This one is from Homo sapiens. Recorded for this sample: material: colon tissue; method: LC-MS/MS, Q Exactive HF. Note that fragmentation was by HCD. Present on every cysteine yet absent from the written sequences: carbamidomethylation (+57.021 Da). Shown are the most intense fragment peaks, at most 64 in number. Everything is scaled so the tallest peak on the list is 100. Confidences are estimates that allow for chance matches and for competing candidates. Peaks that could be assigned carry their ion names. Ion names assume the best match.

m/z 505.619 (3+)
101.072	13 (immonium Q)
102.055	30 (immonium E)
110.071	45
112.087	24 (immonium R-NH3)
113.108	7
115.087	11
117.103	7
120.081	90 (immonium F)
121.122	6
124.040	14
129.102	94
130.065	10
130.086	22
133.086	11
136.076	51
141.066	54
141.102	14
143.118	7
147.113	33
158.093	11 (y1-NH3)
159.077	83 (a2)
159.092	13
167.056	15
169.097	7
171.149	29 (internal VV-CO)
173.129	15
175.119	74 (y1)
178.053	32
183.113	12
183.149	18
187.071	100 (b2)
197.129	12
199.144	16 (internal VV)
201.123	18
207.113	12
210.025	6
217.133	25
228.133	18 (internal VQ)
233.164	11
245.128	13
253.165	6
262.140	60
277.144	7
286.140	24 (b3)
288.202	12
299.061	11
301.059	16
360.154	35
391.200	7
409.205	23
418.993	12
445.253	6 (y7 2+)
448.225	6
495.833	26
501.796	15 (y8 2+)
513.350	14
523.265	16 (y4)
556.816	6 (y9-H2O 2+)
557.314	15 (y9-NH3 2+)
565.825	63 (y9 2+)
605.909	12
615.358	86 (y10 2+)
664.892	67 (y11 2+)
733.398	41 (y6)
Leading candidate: GEVVQIRPIFSNR (almost certain, 99%)
Intensity explained: 50%
Source protein: Spliceosome associated factor 3, U4/U6 recycling protein (SART3, Q15020)
Location: 730-742
Species: Homo sapiens